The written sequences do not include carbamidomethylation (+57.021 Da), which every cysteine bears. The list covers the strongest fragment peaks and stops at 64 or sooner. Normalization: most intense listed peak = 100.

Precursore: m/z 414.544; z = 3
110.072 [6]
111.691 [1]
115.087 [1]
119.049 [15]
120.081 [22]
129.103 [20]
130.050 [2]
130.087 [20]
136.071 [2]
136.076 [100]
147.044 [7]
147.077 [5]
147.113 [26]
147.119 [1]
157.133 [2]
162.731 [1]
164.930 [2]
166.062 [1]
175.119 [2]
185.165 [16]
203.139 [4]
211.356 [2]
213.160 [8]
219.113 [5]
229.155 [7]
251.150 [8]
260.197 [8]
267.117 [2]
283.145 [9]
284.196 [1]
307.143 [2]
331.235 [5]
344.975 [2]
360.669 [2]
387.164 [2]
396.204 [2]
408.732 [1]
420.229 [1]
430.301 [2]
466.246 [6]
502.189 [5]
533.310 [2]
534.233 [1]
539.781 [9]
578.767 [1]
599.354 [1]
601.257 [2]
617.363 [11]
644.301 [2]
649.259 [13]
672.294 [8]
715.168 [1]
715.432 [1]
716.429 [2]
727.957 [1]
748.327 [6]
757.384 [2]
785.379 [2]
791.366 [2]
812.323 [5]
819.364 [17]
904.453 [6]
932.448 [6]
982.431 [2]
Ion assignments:
y1 +K	147.11
y2 +L	260.20
y3 +A	331.24
y4 +V	430.30
y7 2+ +RDD	408.73
y8 2+ +D	466.25
y9 2+ +F	539.78
b6	812.32
b8 +VA	982.43
y1-H2O	129.10
y1-NH3	130.09
a2	283.15
VAL internal	284.20
DRD internal	387.16
DRDD internal	502.19
FDRD internal	534.23
imm F	120.08
imm Y	136.08
Proposed sequence: YFDRDDVALK (confidence 99%)
Elemental formula: C56H84N14O18
Theoretical neutral mass: 1240.6088 Da
Explained intensity: 55%
Backbone bonds with an ion: 7 of 9
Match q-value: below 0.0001
Source protein: Ferritin heavy chain (FTH1, P02794)
Protein positions: 41-50
Protein's organism: Homo sapiens
Precursor neutral mass: 1240.610 Da
Termini: one end was not made by the enzyme
Order not fixed by the main ion series: R4-D6

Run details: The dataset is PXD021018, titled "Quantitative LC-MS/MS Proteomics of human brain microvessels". This one is from Homo sapiens. Label-free quantitative proteomics of microvessels isolated from human brain samples to measure drug-metabolizing enzymes, transporters and other proteins for use in physiologically based pharmacokinetic models. The samples are individual donor brains. Sample details: material: brain microvessels; extract: tryptic peptides (FASP). Cleaved with trypsin. Fragmentation was carried out by HCD, with Q Exactive HF as the instrument.